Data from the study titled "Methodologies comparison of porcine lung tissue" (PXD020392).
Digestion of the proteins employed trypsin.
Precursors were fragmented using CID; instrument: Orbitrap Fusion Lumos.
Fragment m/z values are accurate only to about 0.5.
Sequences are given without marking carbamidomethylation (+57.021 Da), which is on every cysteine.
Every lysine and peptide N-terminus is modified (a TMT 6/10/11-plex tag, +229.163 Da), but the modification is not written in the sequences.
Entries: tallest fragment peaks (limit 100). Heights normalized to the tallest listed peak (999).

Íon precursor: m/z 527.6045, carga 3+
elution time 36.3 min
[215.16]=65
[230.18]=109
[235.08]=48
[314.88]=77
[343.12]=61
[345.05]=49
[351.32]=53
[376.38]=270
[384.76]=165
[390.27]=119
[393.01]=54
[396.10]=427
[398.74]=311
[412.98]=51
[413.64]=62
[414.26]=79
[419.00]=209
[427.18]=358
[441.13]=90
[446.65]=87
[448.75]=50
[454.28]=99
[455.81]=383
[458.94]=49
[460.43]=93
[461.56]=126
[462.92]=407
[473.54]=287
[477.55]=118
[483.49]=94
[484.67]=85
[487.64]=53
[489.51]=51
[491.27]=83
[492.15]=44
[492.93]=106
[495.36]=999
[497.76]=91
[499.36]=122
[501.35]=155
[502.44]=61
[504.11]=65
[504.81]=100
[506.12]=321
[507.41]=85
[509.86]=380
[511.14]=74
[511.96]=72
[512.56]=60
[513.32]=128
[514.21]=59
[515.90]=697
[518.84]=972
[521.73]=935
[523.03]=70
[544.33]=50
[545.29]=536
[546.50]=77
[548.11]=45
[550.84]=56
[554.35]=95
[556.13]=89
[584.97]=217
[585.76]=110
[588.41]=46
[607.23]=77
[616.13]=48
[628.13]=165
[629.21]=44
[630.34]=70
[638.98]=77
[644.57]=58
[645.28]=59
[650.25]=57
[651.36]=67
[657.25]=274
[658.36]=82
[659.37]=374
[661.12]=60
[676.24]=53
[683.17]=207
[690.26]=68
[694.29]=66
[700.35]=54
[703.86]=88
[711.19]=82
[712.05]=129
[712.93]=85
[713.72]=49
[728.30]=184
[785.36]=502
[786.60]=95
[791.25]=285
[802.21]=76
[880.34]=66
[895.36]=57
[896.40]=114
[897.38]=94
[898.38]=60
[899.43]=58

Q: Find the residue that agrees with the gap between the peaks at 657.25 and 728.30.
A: They sit 71.05 apart, and that matches alanine (A) (residue mass 71.04).

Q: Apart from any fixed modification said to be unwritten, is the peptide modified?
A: No, nothing to report.

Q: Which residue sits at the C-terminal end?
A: It is arginine (R).

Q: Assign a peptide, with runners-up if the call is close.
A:
1. LSDNHGATYAFR: near certain, 99%

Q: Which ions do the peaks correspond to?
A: y4 (556.13); y5 +T (657.25); y6 +A (728.30); y7 +G (785.36); y9^2+ +NH (518.84); b3 +LSD (545.29); b4 +N (659.37); b5^2+ +H (398.74); b6^2+ +G (427.18); b7^2+ +A (462.92); b8^2+ +T (513.32); b10^2+ +YA (630.34); b11^2+ +F (703.86); parent-18^3+ (521.73); y5 iso1 (658.36)

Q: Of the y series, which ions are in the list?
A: y4, y5, y6, y7 and y9.